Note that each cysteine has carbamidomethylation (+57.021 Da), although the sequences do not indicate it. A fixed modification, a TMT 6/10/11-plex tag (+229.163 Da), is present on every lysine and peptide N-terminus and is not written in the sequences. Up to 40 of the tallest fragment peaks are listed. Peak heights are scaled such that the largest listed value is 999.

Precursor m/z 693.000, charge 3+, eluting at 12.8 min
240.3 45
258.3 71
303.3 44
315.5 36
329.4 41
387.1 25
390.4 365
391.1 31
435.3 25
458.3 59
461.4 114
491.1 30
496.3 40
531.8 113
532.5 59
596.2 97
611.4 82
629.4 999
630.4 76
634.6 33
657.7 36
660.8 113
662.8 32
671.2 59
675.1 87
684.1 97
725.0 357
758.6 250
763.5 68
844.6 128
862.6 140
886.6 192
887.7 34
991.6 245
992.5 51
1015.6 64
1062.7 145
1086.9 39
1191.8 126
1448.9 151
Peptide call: ESTSEVEAEQEPAASQR
Assignment confidence: 0.99
Alternatives: -
Chemical formula: C81[13C]4H138N23[15N]O36; Matched intensity: 83%; Bonds covered: 12 of 16; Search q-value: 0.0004; From protein: Transmembrane protein 117 (Tmem117, Q8BH18); Species: Mus musculus; Residues the ladder does not order: E1-S4, Q16-R17
Labelled peaks: 303.3 (y2), 315.5 (y6²⁺), 390.4 (y3), 461.4 (y4), 531.8 (b8²⁺), 532.5 (y5), 596.2 (b9²⁺), 611.4 (y6-H2O), 629.4 (y6), 630.4 (y6+i), 634.6 (b4), 725.0 (b11²⁺), 758.6 (y7), 763.5 (b5), 844.6 (b14²⁺ or b6-H2O), 862.6 (b6), 886.6 (y8), 887.7 (y8+i), 991.6 (b7), 992.5 (b7+i), 1015.6 (y9), 1062.7 (b8), 1191.8 (b9), 1448.9 (b11)

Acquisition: This one is from Mus musculus. Peptides were generated by digestion with trypsin. Fragmentation: CID; instrument: Orbitrap Fusion. Fragment m/z values are accurate only to about 0.5.